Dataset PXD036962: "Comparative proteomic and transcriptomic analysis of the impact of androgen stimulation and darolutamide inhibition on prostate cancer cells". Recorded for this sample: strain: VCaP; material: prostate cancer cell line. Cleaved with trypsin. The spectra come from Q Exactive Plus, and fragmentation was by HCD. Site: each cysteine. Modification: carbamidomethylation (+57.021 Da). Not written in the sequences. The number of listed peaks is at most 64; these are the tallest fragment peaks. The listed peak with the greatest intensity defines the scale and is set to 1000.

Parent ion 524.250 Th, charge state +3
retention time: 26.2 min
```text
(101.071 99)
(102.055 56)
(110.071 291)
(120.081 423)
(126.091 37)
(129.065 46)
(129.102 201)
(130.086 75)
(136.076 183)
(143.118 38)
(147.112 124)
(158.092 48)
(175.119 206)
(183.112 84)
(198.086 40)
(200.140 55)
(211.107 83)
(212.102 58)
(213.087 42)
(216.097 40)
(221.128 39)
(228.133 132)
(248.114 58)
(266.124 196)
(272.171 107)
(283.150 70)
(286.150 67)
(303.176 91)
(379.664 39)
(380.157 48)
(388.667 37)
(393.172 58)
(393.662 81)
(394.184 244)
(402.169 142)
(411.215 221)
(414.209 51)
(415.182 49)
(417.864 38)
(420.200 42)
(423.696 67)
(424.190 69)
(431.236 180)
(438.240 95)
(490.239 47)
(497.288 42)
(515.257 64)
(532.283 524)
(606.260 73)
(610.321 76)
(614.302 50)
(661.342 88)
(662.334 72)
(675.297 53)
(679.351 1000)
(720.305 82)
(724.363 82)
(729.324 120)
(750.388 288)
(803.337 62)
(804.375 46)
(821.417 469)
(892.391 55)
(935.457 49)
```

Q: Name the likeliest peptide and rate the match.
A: GAHQPDNTAFTQQR
Probability: 99%

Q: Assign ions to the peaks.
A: 175.119 -> y1, 303.176 -> y2, 431.236 -> y3, 532.283 -> y4, 679.351 -> y5, 750.388 -> y6, 129.065 -> b2, 266.124 -> b3, 394.184 -> b4, 606.260 -> b6, 720.305 -> b7, 892.391 -> b9, 158.092 -> y1-NH3, 286.150 -> y2-NH3, 414.209 -> y3-NH3, 515.257 -> y4-NH3, 661.342 -> y5-H2O, 248.114 -> b3-H2O, 803.337 -> b8-H2O, 101.071 -> a2, 198.086 -> internal NT-H2O, 213.087 -> internal PD, 216.097 -> internal NT, 110.071 -> imm. H, 120.081 -> imm. F
Probable second peptide in the scan: INPNTAYQK, 2+, precursor 524.77. Ions: 147.112 -> y1, 228.133 -> b2, 610.321 -> y5, 724.363 -> y6, 821.417 -> y7, 935.457 -> y8